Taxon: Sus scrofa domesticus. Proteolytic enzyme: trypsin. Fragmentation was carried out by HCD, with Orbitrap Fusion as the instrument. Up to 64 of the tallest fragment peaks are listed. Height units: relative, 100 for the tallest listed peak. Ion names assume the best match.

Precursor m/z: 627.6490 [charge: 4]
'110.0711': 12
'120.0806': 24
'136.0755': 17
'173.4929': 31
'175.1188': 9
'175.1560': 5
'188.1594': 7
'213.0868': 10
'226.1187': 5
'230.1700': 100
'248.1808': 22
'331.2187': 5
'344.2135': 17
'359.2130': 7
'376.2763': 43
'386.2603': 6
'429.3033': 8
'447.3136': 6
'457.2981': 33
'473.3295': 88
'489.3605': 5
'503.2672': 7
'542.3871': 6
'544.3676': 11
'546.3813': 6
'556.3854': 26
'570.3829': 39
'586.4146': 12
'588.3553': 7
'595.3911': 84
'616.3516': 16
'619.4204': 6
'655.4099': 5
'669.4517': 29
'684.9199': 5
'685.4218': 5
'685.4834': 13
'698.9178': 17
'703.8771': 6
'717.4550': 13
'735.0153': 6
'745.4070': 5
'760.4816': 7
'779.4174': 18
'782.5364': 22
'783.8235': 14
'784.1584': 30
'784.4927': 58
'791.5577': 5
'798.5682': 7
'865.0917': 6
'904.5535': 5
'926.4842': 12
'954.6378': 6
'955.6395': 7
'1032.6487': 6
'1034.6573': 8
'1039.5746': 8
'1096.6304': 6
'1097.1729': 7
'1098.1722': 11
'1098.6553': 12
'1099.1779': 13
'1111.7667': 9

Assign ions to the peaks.
120.0806 -> imm. F; 136.0755 -> imm. Y; 230.1700 -> intact tag; 331.2187 -> a1; 359.2130 -> b1; 376.2763 -> y1; 473.3295 -> y2; 503.2672 -> b3; 542.3871 -> int LK[+229.1629]A; 544.3676 -> y3; 556.3854 -> y6^2+; 588.3553 -> a4; 616.3516 -> b4; 655.4099 -> b11^3+; 698.9178 -> b8^2+; 735.0153 -> y7^2+; 779.4174 -> b5; 791.5577 -> y8^2+; 865.0917 -> y9^2+; 926.4842 -> b6; 1039.5746 -> b7; 1111.7667 -> y6

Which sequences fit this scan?
[+229.1629]-ESGLYFIK[+229.1629]PLK[+229.1629]APK[+229.1629]
Confidence: 99%

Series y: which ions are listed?
y1, y2, y3, y6, y7, y8 and y9.

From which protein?
Fibrinogen gamma chain (FGG, A0A8D1JIK3), residues 190 to 203.

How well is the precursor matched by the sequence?
Expected m/z 627.6497; deviation -1.2 ppm.

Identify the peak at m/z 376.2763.
m/z 376.2763 = y1; the last residue (K), charge 1+.